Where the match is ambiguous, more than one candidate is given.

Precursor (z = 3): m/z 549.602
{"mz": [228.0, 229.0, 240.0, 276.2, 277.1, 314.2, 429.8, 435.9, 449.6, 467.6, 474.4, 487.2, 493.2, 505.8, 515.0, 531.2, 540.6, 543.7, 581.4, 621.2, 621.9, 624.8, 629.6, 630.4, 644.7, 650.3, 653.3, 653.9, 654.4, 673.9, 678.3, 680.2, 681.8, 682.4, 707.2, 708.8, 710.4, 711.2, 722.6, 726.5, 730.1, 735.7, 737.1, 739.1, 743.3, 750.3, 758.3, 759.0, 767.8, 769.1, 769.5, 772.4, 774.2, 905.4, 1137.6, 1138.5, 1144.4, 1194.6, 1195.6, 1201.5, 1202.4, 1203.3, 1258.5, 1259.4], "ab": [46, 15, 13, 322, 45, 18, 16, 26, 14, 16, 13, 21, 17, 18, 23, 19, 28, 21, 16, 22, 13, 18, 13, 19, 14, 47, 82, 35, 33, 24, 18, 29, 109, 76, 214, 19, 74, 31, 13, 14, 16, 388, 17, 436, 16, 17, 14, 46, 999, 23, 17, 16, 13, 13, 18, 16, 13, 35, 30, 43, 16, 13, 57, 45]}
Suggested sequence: LGGGGGSTRPM(ox)APTDTR
Chance of being right: 99%
Other possibilities: none in contention
Calculated monoisotopic mass: 1645.7842 Da; Share of listed intensity explained: 53%; Cleavages seen: 6 of 16; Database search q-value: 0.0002
Fragment ions: 276.2 (y2) | 653.3 (y12^2) | 681.8 (y13^2) | 710.4 (y14^2) | 739.1 (y15^2) | 767.8 (y16^2) | 228.0 (b3) | 543.7 (prec-H2O^3)

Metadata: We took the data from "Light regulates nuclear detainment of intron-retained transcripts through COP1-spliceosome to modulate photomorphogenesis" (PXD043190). The sample originates from Arabidopsis thaliana. The sample: genotype: DCS5 overexpression (YFP tag); treatment: immunoprecipitation bait DCS5 (YFP tag). Enzymatic digestion was performed using trypsin. Instrument: Orbitrap Fusion; fragmentation: HCD. Fragment m/z values are accurate only to about 0.5.